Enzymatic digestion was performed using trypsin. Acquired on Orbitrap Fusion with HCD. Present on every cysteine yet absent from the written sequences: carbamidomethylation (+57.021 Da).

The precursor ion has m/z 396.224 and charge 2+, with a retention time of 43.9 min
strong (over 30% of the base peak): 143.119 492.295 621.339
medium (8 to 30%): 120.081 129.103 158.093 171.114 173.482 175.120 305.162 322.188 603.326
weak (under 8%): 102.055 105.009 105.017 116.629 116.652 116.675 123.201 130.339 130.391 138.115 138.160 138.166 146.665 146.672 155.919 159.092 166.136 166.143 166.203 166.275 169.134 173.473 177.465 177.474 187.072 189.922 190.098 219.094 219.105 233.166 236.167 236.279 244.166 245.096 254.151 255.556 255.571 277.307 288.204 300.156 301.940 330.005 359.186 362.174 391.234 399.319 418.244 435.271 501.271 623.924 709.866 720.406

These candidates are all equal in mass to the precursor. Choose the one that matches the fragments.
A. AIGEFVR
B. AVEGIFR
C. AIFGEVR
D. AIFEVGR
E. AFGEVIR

AVEGIFR (B). How many b and y ions match? 2 for A, 8 for B, 2 for C, 2 for D and 3 for E.

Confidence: secure
Peak labels:
Imm-E 102.055
Imm-F 120.081
a2 143.119
y1-NH3 158.093
b2 171.114
y1 175.120
internal-EG 187.072
b3 300.156
y2-NH3 305.162
y2 322.188
y3-NH3 418.244
y3 435.271
y4 492.295
y5-H2O 603.326
y5 621.339
y6 720.406